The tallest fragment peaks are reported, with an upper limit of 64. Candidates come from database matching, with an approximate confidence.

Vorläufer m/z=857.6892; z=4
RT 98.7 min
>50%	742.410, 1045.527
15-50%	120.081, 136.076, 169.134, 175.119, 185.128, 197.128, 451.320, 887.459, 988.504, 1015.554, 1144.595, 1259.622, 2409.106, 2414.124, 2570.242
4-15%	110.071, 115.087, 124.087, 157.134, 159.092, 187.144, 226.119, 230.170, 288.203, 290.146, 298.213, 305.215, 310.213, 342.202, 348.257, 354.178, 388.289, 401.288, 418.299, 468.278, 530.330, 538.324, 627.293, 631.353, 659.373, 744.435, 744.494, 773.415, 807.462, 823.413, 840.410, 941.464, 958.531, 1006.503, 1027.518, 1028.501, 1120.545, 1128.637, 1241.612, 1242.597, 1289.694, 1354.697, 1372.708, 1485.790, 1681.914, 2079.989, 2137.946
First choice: LALYTAC[+57.0215]GGVNPQQC[+57.0215]LPVLLDVGTNNEELLR (0.99)
Chemical formula: C148H243N41O48S2; Theoretical neutral mass: 3426.7276 Da; Mass error: +0.0 ppm; Explained intensity: 53%
Marked peaks: 136.076 -> imm. Y | 157.134 -> a2+ | 169.134 -> int. PV-CO | 175.119 -> y1+ | 185.128 -> b2+ | 197.128 -> int. PV | 226.119 -> int. PQ | 288.203 -> y2+ | 298.213 -> b3+ | 310.213 -> int. LPV | 342.202 -> int. LLD | 354.178 -> int. PQQ | 401.288 -> y3+ | 530.330 -> y4+ | 538.324 -> int. PVLLD | 627.293 -> int. PQQC[+57.0215]L | 659.373 -> y5+ | 773.415 -> y6+ | 887.459 -> y7+ | 988.504 -> y8+ | 1006.503 -> b10+ | 1027.518 -> y9-H2O+ | 1028.501 -> y9-NH3+ | 1045.527 -> y9+ | 1120.545 -> b11+ | 1144.595 -> y10+ | 1241.612 -> y11-H2O+ | 1242.597 -> y11-NH3+ | 1259.622 -> y11+ | 1354.697 -> y12-H2O+ | 1372.708 -> y12+ | 1485.790 -> y13+ | 1681.914 -> y15+

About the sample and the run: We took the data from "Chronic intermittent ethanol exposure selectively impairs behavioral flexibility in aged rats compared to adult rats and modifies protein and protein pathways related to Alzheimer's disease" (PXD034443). The sample under study is from Rattus norvegicus. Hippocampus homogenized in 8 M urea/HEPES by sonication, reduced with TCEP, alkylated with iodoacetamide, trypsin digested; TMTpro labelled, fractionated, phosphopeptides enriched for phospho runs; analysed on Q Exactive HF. Sample conditions: material: hippocampus; time: young adult (8 weeks old at start); tmt mix: ethanol gavage and water gavage rats; fraction: 24. Enzyme used for proteolysis: trypsin. The instrument in this experiment was Q Exactive HF.